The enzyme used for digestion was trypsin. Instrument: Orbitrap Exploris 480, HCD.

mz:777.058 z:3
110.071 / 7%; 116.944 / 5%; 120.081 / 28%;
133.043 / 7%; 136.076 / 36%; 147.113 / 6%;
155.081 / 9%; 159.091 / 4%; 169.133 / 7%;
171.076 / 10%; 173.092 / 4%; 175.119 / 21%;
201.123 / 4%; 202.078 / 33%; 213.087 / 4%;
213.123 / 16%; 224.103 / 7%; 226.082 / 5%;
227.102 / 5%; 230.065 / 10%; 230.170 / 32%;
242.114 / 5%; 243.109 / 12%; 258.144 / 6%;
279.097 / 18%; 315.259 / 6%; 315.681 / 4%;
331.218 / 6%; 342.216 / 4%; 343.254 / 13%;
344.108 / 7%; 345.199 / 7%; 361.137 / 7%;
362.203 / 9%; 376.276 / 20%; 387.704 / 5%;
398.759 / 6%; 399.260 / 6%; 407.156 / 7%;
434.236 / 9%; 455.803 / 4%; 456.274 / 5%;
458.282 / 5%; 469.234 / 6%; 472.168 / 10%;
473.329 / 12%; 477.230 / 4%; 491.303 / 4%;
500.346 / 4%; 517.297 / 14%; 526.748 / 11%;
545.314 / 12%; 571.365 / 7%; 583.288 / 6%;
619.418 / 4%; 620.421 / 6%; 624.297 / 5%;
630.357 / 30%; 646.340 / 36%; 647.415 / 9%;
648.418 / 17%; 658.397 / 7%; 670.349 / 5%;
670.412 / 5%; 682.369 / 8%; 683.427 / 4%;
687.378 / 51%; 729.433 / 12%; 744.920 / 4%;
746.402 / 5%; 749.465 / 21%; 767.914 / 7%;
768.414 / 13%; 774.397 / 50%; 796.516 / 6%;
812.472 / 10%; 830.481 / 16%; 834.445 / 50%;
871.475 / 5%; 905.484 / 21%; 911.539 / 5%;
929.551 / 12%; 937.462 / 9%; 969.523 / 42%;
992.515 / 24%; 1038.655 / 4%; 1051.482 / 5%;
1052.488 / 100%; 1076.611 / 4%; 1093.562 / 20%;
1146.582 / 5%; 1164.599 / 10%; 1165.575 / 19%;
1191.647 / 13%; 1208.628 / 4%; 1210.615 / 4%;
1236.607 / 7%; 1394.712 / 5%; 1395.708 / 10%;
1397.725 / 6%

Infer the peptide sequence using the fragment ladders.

The uncharged mass of the precursor at m/z 777.058 (3+) is 2328.152 Da.

y series (read from the C-terminus; start 19.018, water plus a proton):
y1 175.119: +156.101 = R
y(n) 434.236: +259.117 = a mass that would fit C(+57.02) + V, or M + Q
y(n) 630.357: +196.121 = a mass that would fit P + V
y(n) 687.378: +57.021 = G
y(n) 834.445: +147.067 = F
y(n) 905.484: +71.039 = A
y(n) 992.515: +87.031 = S
y(n) 1093.562: +101.047 = T
y(n) 1164.599: +71.037 = A
Spacing between the final y ion and MH+: 1164.56 = a stretch of undetermined residues

For the b series, read from the N-terminus and start from a proton (1.007):
b1 331.218: +330.211 = T with the terminal +229.16
b2 517.297: +186.079 = W
b3 646.340: +129.043 = E
b4 774.397: +128.057 = Q
b5 937.462: +163.065 = Y
b6 1052.488: +115.026 = D
b7 1165.575: +113.087 = L/I
b8 1236.607: +71.032 = A

Together the steps give (+229.16)-TWEQYDLATSAFG<196.121><259.117>R, with each open stretch written as its mass. Mass does not tell L from I, so L stands for either.

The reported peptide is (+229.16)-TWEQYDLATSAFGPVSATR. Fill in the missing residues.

- PV: calculated 196.121, observed 196.121
- SAT: calculated 259.117, observed 259.117
The peptide's calculated mass is 2328.159 Da.

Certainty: confident
Fragment ions: 175.12 (y1), 434.24 (y4), 630.36 (y6), 315.68 (y6²⁺), 687.38 (y7), 834.45 (y8), 905.48 (y9), 992.52 (y10), 1093.56 (y11), 1164.60 (y12), 331.22 (b1), 517.30 (b2), 646.34 (b3), 774.40 (b4), 937.46 (b5), 1052.49 (b6), 1165.58 (b7), 1236.61 (b8), 670.35 (y7-NH3), 1146.58 (y12-H2O), 746.40 (a4), 155.08 (internal-GP), 173.09 (internal-AT), 258.14 (internal-VSA), 279.10 (internal-YD), 407.16 (internal-QYD), 120.08 (immonium F), 136.08 (immonium Y), 159.09 (immonium W), 230.17 (tag ion)